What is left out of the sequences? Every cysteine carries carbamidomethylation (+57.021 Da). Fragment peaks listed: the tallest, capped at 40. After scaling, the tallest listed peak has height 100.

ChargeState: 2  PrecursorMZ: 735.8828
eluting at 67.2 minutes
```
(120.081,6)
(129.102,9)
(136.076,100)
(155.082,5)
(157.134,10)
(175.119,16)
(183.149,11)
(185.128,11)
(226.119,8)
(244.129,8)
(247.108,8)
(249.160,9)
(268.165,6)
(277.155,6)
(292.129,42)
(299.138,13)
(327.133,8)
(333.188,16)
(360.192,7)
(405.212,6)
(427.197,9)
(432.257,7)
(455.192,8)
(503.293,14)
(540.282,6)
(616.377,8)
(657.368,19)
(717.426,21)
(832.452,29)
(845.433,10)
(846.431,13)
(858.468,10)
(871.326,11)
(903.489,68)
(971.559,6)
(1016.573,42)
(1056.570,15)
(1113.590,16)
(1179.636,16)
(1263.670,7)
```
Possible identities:
1) GAYYLADTLAVSAR - 99%
Mods: none
Molecular formula: C66H103N17O21
Calculated monoisotopic mass: 1469.7514 Da
Bond coverage: 10 of 13
Protein's organism: Myxococcus xanthus
Precursor neutral mass: 1469.751 Da
Assigned peaks:
| m/z | ion |
|---|---|
| 136.076 | imm Y |
| 157.134 | int(LA-CO) |
| 175.119 | y1 |
| 185.128 | int(LA) |
| 249.160 | int(YL-CO) |
| 277.155 | int(YL) |
| 292.129 | b3 |
| 299.138 | int(YY-CO) |
| 327.133 | int(YY) |
| 333.188 | y3 |
| 427.197 | a4 |
| 432.257 | y4 |
| 455.192 | b4 |
| 503.293 | y5 |
| 616.377 | y6 |
| 717.426 | y7 |
| 832.452 | y8 |
| 903.489 | y9 |
| 1016.573 | y10 |
| 1179.636 | y11 |

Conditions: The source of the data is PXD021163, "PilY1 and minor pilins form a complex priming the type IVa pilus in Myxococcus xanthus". Sample from Myxococcus xanthus DK 1622. Conditions of this sample: strain: DK1622 derivative. The digestion used trypsin. Which instrument? Q Exactive.